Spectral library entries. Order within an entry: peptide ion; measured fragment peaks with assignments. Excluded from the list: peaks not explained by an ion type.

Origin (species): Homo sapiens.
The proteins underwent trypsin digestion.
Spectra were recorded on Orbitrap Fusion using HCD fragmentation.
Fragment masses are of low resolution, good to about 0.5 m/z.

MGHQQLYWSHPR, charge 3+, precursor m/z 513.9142
110.21,28 <immonium H>|136.14,92 <immonium Y>|159.09,68 <immonium W>|175.22,25 <y1>|272.27,69 <y2>|409.27,27 <y3>|423.48,14 <y6²⁺>|451.34,39 <y10³⁺>|479.31,18 <y4-NH3>|496.35,100 <y4>
497.30,29 <y4+i>|564.28,15 <b5-H2O>|582.29,37 <b5>|665.36,25 <y5-NH3>|666.52,13 <y5-NH3+i>|682.41,93 <y5>|695.51,50 <b6>|696.47,13 <b6+i>|845.48,35 <y6>|846.43,14 <y6+i>
858.54,17 <b7>
P(correct): 0.99